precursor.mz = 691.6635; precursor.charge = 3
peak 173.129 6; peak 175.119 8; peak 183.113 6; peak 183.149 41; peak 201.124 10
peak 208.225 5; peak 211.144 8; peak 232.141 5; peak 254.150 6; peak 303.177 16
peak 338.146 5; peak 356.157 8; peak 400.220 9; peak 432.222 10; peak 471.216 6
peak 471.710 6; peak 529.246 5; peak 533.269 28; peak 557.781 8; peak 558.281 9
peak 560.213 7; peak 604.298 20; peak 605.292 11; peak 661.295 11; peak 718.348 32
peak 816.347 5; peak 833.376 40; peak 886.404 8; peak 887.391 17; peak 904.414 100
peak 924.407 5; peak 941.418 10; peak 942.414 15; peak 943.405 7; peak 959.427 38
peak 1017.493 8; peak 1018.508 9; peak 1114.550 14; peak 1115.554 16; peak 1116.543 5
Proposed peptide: LSAQGM(ox)GPSNPIADNATEAGR [confident, 99%]
PTMs: oxidation on M6
Theoretical neutral mass: 2071.9593 Da
Intensity explained: 82%
Cleavages seen: 13 of 20
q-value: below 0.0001
Observed mass: 2071.969 Da
Order not fixed by the main ion series: L1-S2, A3-Q4, G5-G7, P8-N10, N15-A16
What each peak is: y9 (904.414) | int PI-CO (183.149) | y8 (833.376) | b10 (959.427) | y7 (718.348) | y5 (533.269) | y9-NH3 (887.391) | y3 (303.177) | y11 isotope (1115.554) | y11 (1114.550) | b7 (661.295) | y4 (432.222) | b10-H2O (941.418) | b2 (201.124) | b4 (400.220) | y11 2+ isotope (558.281) | y10 (1017.493) | int GPSN (356.157) | y9-H2O (886.404) | int PI (211.144) | y11 2+ (557.781) | y1 (175.119) | b3-H2O (254.150) | a2 (173.129) | b2-H2O (183.113) | y8-NH3 (816.347) | y2 (232.141)

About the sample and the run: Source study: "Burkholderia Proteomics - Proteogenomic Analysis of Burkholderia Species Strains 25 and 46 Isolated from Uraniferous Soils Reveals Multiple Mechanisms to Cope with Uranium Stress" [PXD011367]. The sample derives from Burkholderia sp. H5.7(2011). Recorded for this sample: strain: SRS-46; genome: SAMN08567954; material: cells; treatment: uranyl nitrate; dose: 1000 µM uranium; time: 1 day; medium: 4 M medium with 0.04% yeast extract. The digest was prepared with trypsin. Acquisition was done on Q Exactive.